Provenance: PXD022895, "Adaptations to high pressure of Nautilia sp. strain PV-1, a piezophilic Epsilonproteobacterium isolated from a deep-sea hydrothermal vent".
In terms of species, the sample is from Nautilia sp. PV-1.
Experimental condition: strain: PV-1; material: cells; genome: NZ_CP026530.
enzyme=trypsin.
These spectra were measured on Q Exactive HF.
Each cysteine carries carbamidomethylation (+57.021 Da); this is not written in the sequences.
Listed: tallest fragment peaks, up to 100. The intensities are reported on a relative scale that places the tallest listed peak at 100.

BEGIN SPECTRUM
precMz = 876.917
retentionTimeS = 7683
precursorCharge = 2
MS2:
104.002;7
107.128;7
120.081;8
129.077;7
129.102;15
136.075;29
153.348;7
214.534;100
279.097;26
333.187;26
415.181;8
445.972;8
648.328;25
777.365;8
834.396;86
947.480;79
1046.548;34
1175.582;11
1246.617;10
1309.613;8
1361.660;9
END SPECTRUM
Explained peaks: y3 333.19 | y6 648.33 | y7 777.37 | y8 834.40 | y9 947.48 | y10 1046.55 | y11 1175.58 | y12 1246.62 | y13 1361.66 | b2 279.10 | internal-DLDA 415.18 | imm. Y 136.08
Top candidate: YDLDAEVIGEVTDTGR
Confidence in the match: 0.99
Mods: none; Calculated monoisotopic mass: 1751.8214 Da; Backbone bonds with an ion: 10 of 15; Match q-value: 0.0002; From protein: Phosphoribosylformylglycinamidine synthase subunit PurL (purL, B9L956); Position in protein: 342-357; Order not shown by the fragments: Y1-D2, V11-D13, T14-R16